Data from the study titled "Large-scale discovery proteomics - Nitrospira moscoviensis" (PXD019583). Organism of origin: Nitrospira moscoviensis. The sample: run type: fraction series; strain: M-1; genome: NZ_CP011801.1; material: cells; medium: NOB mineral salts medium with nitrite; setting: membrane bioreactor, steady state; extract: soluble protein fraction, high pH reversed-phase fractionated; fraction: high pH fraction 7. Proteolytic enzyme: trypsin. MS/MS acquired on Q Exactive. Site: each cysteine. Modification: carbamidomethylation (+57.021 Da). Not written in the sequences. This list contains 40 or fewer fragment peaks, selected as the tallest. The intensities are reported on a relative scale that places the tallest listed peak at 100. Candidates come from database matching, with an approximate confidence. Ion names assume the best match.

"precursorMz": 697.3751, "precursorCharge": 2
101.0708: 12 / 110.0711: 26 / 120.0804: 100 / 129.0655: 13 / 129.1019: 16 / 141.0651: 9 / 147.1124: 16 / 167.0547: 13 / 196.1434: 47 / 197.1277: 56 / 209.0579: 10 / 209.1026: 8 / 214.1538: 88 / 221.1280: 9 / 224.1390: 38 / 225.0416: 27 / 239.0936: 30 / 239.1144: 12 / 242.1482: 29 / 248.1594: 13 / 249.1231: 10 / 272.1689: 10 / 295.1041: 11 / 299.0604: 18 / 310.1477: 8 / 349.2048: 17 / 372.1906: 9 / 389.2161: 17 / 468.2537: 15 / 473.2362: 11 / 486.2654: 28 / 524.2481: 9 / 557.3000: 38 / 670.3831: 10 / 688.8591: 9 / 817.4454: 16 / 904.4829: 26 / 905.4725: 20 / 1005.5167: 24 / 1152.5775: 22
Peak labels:
  120.08 imm. F
  214.15 a2
  224.14 b2-H2O
  557.30 y5
  242.15 b2
  486.27 y4
  904.48 y8
  110.07 imm. H
  1005.52 y9
  1152.58 y10
  389.22 b3
  349.20 y3
  817.45 y7
  129.10 y1-H2O
  147.11 y1
  468.25 y4-H2O
  248.16 y2
  101.07 a1
  239.11 internal HT
  473.24 b4-NH3
  249.12 internal FT
  670.38 y6
  221.13 internal FT-CO
  372.19 b3-NH3
  688.86 parent-NH3^2+
  310.15 internal AHT
  209.10 internal AH
Peptide candidates:
- QLFTSFIAHTTK (99%)
Formula: C65H100N16O18
Precursor error: -3.2 ppm
Bond coverage: 10 of 11
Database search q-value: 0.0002
From protein: Putative Regulatory protein, FmdB family (NITMOv2_3832, A0A0K2GH04)
Taxon: Nitrospira moscoviensis
Measured neutral mass: 1392.736 Da